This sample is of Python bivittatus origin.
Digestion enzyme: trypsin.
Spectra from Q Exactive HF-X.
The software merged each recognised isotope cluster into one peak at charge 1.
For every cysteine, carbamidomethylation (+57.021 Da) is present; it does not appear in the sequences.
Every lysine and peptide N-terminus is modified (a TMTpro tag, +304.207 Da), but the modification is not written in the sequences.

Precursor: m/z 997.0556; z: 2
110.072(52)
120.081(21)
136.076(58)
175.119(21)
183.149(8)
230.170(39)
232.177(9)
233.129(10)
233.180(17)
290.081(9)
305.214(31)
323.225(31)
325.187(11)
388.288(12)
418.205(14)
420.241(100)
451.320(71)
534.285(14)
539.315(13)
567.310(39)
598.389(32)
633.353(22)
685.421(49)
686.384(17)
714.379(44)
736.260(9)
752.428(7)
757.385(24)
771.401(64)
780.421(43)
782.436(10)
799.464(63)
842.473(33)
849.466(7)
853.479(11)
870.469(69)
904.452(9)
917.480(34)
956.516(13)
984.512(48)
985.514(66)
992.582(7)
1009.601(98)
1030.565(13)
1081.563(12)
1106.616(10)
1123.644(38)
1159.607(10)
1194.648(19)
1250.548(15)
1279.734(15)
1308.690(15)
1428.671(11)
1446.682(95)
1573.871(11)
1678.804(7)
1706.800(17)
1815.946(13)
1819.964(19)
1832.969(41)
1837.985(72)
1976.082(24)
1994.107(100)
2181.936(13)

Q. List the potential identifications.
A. {"DFFGVNPINSFK": "firm, 99%"}

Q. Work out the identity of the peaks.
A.
451.32: y1
598.39: y2
685.42: y3
799.46: y4
1009.60: y6
1123.64: y7
1279.73: y9
1573.87: y11
420.24: b1
567.31: b2
714.38: b3
771.40: b4
870.47: b5
984.51: b6
1081.56: b7
1194.65: b8
1308.69: b9
782.44: y4-NH3
992.58: y6-NH3
1106.62: y7-NH3
539.32: a2
686.38: a3
842.47: a5
956.52: a6
325.19: int NPI
120.08: immonium F
305.21: whole tag

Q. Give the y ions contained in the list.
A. y1, y2, y3, y4, y6, y7, y9 and y11.

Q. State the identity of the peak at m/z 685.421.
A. At m/z 685.421 the ion is y3, which denotes the last 3 residues (SFK), charge 1+.